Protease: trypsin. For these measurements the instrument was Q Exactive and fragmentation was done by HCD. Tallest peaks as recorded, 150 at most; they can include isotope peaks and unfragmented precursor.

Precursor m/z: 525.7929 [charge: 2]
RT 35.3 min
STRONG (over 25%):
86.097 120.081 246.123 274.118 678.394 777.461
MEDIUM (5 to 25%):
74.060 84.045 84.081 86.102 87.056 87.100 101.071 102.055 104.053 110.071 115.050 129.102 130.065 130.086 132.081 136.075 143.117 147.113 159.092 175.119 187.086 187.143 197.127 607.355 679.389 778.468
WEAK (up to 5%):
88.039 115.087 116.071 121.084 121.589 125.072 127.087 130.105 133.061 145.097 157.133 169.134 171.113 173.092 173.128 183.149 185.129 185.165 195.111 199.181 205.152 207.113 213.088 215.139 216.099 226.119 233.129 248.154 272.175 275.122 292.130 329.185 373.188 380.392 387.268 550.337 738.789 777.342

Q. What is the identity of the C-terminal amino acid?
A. Arginine [R].

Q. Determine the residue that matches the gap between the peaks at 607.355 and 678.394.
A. Gap 71.039: alanine (A), residue mass 71.037.

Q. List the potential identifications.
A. SWVAGYIVR
Estimated probability: 0.99

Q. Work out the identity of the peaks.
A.
86.097 → immonium L/I
87.100 → immonium L/I 13C
136.075 → immonium Y
143.117 → internal VA-28
159.092 → immonium W
171.113 → internal VA
175.119 → y(1)
246.123 → a(2)
274.118 → b(2)
275.122 → b(2) 13C
292.130 → internal AGY
373.188 → b(3)
387.268 → y(3)
550.337 → y(4)
607.355 → y(5)
678.394 → y(6)
777.461 → y(7)
778.468 → y(7) 13C

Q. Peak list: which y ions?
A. y1, y3, y4, y5, y6 and y7.